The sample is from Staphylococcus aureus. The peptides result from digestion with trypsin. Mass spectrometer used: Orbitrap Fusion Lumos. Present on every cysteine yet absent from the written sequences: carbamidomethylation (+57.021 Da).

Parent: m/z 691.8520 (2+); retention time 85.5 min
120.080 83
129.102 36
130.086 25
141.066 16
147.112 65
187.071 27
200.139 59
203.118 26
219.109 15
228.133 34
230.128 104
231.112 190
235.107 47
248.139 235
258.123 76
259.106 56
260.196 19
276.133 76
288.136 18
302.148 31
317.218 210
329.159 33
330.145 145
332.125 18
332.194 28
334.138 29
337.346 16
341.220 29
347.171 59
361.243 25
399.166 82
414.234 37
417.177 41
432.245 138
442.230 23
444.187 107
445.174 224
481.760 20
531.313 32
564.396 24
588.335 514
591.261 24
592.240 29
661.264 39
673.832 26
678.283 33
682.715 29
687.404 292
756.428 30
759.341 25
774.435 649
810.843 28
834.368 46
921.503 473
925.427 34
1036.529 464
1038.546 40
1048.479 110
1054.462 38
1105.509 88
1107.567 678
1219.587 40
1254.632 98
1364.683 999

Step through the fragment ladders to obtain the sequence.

The precursor, m/z 691.8520 with charge state 2+, has neutral mass 1381.689 Da.

y series | from C-terminus | start H2O + H+ (19.018):
y1 147.112: +128.094 = K
y2 260.196: +113.084 = L/I
y3 317.218: +57.022 = G
y4 432.245: +115.027 = D
y5 531.313: +99.068 = V
y6 588.335: +57.022 = G
y7 687.404: +99.069 = V
y8 774.435: +87.031 = S
y9 921.503: +147.068 = F
y10 1036.529: +115.026 = D
y11 1107.567: +71.038 = A
y12 1254.632: +147.065 = F
Subtracting the last y ion from MH+: 128.06 = Q

Reading the b ions from the N-terminus, with a proton (1.007) as the start:
b2 276.133: +275.126 = perhaps F + Q, or K + M(+15.99) (order unknown)
b3 347.171: +71.038 = A

The peptide matched here is QFADFSVGVDGLK; its mass is calculated as 1381.688 Da. Telling L from I takes more than these masses.

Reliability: 0.99
Assigned peaks:
ion	m/z
y1	147.112
y2	260.196
y3	317.218
y4	432.245
y5	531.313
y6	588.335
y7	687.404
y8	774.435
y9	921.503
y10	1036.529
y11	1107.567
y12	1254.632
b2	276.133
b3	347.171
y1-H2O	129.102
y1-NH3	130.086
y4-H2O	414.234
y8-H2O	756.428
b2-H2O	258.123
b2-NH3	259.106
b3-H2O	329.159
b3-NH3	330.145
b4-H2O	444.187
b4-NH3	445.174
b5-H2O	591.261
b5-NH3	592.240
b6-H2O	678.283
b10-H2O	1048.479
a2	248.139
int. AD	187.071
int. FS	235.107
int. FAD	334.138
immonium F	120.080